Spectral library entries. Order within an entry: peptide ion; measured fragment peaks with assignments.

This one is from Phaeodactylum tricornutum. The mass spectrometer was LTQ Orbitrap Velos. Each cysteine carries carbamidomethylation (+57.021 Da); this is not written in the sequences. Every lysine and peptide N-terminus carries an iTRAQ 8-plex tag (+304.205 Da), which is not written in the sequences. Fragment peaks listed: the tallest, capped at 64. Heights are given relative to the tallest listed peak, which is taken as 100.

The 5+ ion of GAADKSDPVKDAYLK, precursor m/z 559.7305
136.076	40	immonium Y
143.100	5	?
145.101	3	?
145.110	6	?
147.110	5	?
153.106	6	?
153.111	4	?
169.134	8	?
187.072	5	internal AD
201.183	19	?
203.184	10	?
205.191	4	?
219.194	22	?
221.194	10	?
223.201	6	?
249.160	4	?
282.704	4	y2(2+)
305.205	7	?
305.215	9	whole tag
315.216	5	?
362.232	6	b1
372.730	11	?
388.282	5	?
418.570	6	?
433.269	20	b2
450.919	5	?
451.316	66	y1
461.299	4	?
504.306	9	b3
514.653	5	y8(3+)
526.319	19	b5(2+)
548.332	12	internal DK
564.400	37	y2
569.836	10	b6(2+)
618.344	9	b7-H2O(2+)
619.333	11	b4
626.849	11	?
627.349	100	b7(2+)
628.041	12	b10(3+)
628.388	4	?
629.427	4	internal PVK
635.362	5	internal DKS
636.361	10	?
666.052	4	?
666.384	30	b11(3+)
673.416	21	y6(2+)
675.874	4	b8(2+)
689.730	5	?
690.063	39	b12(3+)
727.465	15	y3
735.086	8	?
744.084	4	?
744.411	17	b13(3+)
744.463	10	internal DPVK
750.391	5	internal DKSD
771.477	26	y8(2+)
798.503	4	y4
815.492	6	internal PVKDA
846.971	4	?
882.493	4	?
913.528	6	y5
949.487	5	?
978.556	3	internal PVKDAY
1237.743	3	?
ID confidence: 0.99

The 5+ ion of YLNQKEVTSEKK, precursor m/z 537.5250
101.071	6	immonium Q
102.055	6	immonium E
136.076	15	immonium Y
141.093	16	?
143.100	9	?
143.109	9	?
145.100	18	?
145.109	8	?
147.110	14	?
153.106	12	?
153.111	12	?
157.097	6	?
159.104	7	?
161.111	7	?
163.111	7	?
201.183	26	?
203.184	18	?
219.194	31	?
221.194	23	?
228.134	10	internal LN
243.109	10	internal NQ
281.052	8	?
299.062	10	?
305.204	20	?
305.215	19	whole tag
348.204	7	?
388.283	13	?
412.233	9	?
413.581	7	?
416.037	9	?
419.257	16	?
440.278	8	a1
442.310	11	y2(2+)
451.316	28	y1
467.271	6	?
468.273	91	b1
504.108	6	?
506.830	13	y3(2+)
550.347	40	y4(2+)
562.346	7	internal KE
581.357	42	b2
600.371	10	?
600.871	100	y5(2+)
619.867	7	b5-NH3(2+)
621.052	33	y8(3+)
624.718	6	?
628.383	20	b5(2+)
650.407	45	y6(2+)
657.734	6	?
663.738	7	y9(3+)
684.390	11	b6-NH3(2+)
692.903	40	b6(2+)
695.401	28	b3
701.753	10	y10(3+)
705.922	12	y7-H2O(2+)
714.927	47	y7(2+)
742.440	6	b7(2+)
823.458	19	b4
840.485	13	?
896.535	13	?
982.553	7	?
995.596	6	?
1124.644	7	?
1961.840	7	?
ID confidence: 0.99

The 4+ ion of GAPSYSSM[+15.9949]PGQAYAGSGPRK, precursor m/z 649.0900
136.076	12	immonium Y
141.102	7	?
145.101	6	?
145.109	5	?
147.110	5	?
157.097	20	?
158.081	32	?
159.104	20	?
160.088	11	?
161.110	37	?
162.095	19	?
162.114	37	?
166.101	5	?
175.119	6	?
201.183	15	?
203.184	10	?
219.194	23	?
221.194	10	?
272.171	13	?
283.140	8	internal PGQ
305.206	6	?
305.213	7	whole tag
381.707	7	?
425.226	6	?
433.269	13	b2
451.314	11	y1
453.746	5	?
454.251	6	?
459.730	8	?
498.275	21	y12(3+)
570.326	16	y8(2+)
577.330	5	?
596.305	5	?
599.343	5	b4-H2O
605.844	18	y9(2+)
614.978	7	?
615.316	17	?
616.692	13	?
617.029	19	?
617.353	13	b4
626.702	11	?
632.831	5	?
633.086	28	p-CH4SO(4+)
633.335	24	p-CH4SO(4+) isotope
640.362	11	?
644.117	7	?
644.377	5	?
661.355	7	y10-NH3(2+)
669.874	11	y10(2+)
698.384	11	y11(2+)
721.398	5	?
746.405	5	?
746.910	100	y12(2+)
780.416	12	b5
863.944	7	y14(2+)
867.447	5	b6
936.473	9	b7-H2O
937.458	11	?
954.482	8	b7
993.520	13	?
1101.513	10	b8
1817.728	7	?
1859.998	6	?
1961.939	14	?
ID confidence: 0.99

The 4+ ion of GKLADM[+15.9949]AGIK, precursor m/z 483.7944
110.071	4	?
129.102	3	?
143.118	8	?
145.100	5	?
145.109	4	?
147.110	3	?
153.106	7	?
153.111	6	?
157.097	3	?
158.081	6	?
159.104	5	?
161.110	13	?
162.095	3	?
163.098	5	?
184.074	3	?
201.183	15	?
203.183	5	?
219.194	17	?
221.105	100	?
221.194	9	?
224.105	24	?
263.070	5	internal DM[+15.9949]
282.702	3	y2(2+)
303.210	3	?
305.204	4	?
305.215	4	whole tag
334.106	7	internal ADM[+15.9949]
365.229	14	?
397.766	24	b2(2+)
407.254	4	?
414.241	4	?
425.800	3	?
426.264	6	?
433.268	4	?
435.595	7	?
438.249	4	?
440.312	7	?
450.313	5	?
451.315	67	y1
453.810	3	?
454.310	25	b3(2+)
467.797	5	p-CH4SO(4+)
468.046	6	p-CH4SO(4+) isotope
489.328	3	?
489.828	16	b4(2+)
498.340	4	?
546.841	8	?
547.341	65	b5(2+)
564.399	15	y2
581.851	3	?
584.347	3	?
588.861	9	?
620.358	3	?
620.859	36	b6(2+)
621.420	16	y3
624.377	3	?
642.378	5	?
652.890	12	?
656.379	10	b7(2+)
684.385	5	?
684.889	30	b8(2+)
692.457	7	y4
789.474	4	?
1817.638	4	?
ID confidence: 0.99